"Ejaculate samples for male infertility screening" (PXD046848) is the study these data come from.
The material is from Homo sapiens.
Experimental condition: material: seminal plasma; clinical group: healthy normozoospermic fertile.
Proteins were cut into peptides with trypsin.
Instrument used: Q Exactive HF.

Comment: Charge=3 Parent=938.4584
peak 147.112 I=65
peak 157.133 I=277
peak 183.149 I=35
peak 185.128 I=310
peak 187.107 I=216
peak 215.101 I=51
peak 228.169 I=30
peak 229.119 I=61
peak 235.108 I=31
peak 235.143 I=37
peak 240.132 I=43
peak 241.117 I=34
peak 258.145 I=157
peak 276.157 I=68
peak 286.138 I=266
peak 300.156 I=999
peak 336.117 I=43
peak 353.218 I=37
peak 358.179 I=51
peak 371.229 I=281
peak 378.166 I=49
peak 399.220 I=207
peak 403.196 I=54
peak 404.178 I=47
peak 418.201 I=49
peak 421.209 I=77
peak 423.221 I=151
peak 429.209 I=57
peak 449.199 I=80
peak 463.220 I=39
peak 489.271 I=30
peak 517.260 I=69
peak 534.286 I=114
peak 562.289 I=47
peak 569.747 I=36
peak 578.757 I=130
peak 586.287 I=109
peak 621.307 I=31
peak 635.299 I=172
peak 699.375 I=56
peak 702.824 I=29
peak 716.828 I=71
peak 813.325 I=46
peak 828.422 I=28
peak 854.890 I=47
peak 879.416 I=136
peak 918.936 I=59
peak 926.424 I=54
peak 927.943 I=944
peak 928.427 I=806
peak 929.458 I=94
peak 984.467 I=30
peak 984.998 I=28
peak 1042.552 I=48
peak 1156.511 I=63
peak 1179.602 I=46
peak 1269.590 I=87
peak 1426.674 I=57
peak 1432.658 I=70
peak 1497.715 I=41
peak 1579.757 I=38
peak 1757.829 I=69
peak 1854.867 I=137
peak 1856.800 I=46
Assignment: ALDVYNGLLPPYASC(cam)HLTELYFEK
Confidence: fairly confident
Other candidates: n/a
Mods: carbamidomethylation on C15
Calculated monoisotopic mass: 2812.3782 Da
Precursor mass error: -8.8 ppm
Share of listed intensity explained: 63%
Protein's organism: Homo sapiens
Peptide ends: one end was not made by the enzyme
Fragment annotation: [(147.112, "y1"), (157.133, "a2"), (185.128, "b2"), (187.107, "internal DV-CO"), (215.101, "internal DV"), (229.119, "internal LD"), (235.108, "internal YA"), (258.145, "y2-H2O"), (276.157, "y2"), (300.156, "b3"), (358.179, "internal PPY"), (371.229, "a4"), (378.166, "internal DVY"), (399.220, "b4"), (423.221, "y3"), (562.289, "b5"), (586.287, "y4"), (699.375, "y5"), (828.422, "y6"), (879.416, "y14(2+)"), (918.936, "y15-H2O(2+)"), (927.943, "y15(2+)"), (929.458, "y7"), (984.467, "y16(2+)"), (984.998, "b18-NH3(2+)"), (1042.552, "y8"), (1179.602, "y9"), (1426.674, "y11"), (1497.715, "y12"), (1757.829, "y14"), (1854.867, "y15")]